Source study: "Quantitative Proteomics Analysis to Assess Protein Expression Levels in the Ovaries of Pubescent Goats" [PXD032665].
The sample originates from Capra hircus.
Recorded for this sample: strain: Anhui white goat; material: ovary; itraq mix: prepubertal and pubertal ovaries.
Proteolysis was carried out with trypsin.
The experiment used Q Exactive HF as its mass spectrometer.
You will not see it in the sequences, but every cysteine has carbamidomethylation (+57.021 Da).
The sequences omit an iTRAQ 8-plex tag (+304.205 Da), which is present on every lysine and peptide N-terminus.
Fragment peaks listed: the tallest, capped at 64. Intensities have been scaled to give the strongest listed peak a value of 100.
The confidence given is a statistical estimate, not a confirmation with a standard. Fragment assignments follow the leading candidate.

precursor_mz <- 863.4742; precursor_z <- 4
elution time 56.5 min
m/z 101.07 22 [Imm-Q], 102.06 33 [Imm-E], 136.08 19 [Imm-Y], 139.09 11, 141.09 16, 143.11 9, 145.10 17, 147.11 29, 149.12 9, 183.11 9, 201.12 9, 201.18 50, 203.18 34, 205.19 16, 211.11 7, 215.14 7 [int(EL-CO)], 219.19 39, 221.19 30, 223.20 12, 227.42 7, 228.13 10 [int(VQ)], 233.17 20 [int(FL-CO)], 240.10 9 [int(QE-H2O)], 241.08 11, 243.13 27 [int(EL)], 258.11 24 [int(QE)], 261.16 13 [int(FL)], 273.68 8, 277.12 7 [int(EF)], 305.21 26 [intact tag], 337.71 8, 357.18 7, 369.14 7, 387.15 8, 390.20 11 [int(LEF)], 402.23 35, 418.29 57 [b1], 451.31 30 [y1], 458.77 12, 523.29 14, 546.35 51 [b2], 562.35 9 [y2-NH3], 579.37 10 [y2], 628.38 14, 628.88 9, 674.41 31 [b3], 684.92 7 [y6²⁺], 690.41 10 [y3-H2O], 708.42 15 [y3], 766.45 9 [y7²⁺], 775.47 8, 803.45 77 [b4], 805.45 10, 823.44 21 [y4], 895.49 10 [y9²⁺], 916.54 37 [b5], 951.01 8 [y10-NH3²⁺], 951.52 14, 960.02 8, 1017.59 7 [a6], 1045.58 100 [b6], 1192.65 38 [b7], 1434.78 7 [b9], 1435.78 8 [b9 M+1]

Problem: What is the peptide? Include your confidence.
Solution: LQQELEFLEVQEEYIKDEQK
How sure: very strong, 99%

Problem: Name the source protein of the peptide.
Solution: 26S proteasome regulatory subunit 6B (PSMC4, A0A452EVH8), residues 47 to 66; the same sequence is also encoded elsewhere (other genes: 1).

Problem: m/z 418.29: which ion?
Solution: It is b1 at m/z 418.29: the first residue (L), charge 1+.